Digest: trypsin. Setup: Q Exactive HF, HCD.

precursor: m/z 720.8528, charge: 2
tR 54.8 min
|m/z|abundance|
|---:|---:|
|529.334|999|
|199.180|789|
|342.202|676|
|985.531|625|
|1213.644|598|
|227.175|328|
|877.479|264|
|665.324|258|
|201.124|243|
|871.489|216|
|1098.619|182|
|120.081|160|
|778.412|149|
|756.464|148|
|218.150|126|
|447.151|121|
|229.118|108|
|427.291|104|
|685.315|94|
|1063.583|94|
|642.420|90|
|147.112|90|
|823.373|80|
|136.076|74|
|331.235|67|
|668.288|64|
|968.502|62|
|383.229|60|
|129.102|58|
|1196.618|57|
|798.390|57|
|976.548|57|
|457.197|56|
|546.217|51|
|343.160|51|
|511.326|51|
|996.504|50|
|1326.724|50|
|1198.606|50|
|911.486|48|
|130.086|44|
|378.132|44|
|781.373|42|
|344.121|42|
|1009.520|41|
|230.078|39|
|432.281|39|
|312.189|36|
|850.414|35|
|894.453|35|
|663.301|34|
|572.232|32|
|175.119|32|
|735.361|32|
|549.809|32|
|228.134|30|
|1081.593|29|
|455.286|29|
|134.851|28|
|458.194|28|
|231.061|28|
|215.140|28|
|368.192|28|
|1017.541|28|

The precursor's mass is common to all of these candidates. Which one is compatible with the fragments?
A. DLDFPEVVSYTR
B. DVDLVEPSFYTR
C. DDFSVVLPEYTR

Choice C (DDFSVVLPEYTR).

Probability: 99%
Peak identities:
- y1, 175.119
- y5, 665.324
- y6, 778.412
- y7, 877.479
- y8, 976.548
- y9, 1063.583
- b2, 231.061
- b3, 378.132
- b6, 663.301
- b4-H2O, 447.151
- b5-H2O, 546.217
- imm. F, 120.081
- imm. Y, 136.076